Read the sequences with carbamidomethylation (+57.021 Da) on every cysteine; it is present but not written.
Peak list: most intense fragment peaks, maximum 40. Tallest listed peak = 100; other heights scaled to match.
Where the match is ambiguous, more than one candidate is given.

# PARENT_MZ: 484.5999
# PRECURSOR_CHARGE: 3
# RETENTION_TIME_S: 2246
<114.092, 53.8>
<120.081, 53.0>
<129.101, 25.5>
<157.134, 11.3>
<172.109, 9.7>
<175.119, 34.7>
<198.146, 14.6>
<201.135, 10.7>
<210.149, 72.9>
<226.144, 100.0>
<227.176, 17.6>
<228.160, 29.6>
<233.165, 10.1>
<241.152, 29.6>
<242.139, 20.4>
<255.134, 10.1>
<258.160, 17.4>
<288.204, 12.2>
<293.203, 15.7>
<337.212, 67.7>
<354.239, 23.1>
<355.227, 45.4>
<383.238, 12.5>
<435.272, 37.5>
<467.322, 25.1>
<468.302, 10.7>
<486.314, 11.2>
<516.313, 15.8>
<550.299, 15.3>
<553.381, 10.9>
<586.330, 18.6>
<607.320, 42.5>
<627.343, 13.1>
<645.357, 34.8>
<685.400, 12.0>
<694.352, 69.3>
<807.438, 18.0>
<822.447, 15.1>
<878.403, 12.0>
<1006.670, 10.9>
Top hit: KLSTSQLSGDFLR 99%
Molecular formula: C63H106N18O21 | Calculated monoisotopic mass: 1450.7780 Da | Mass error: -0.1 ppm | Matched intensity: 31% | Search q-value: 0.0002 | Source protein: Uncharacterized protein (LOC112273014, A0A2K1IVI0) | Residues: 822-834 | Precursor neutral mass: 1450.778 Da
Fragment annotation: immonium F at 120.081, y1 at 175.119, y2 at 288.204, y3 at 435.272, y4 at 550.299, y5 at 607.320, b6-H2O at 627.343, b6 at 645.357, y6 at 694.352, y7 at 807.438

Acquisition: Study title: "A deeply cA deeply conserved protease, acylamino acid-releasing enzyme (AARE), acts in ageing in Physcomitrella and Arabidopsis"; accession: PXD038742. Sample conditions: organism: Physcomitrella patens. The protein sample was treated with trypsin for digestion. The instrument in this experiment was Q Exactive.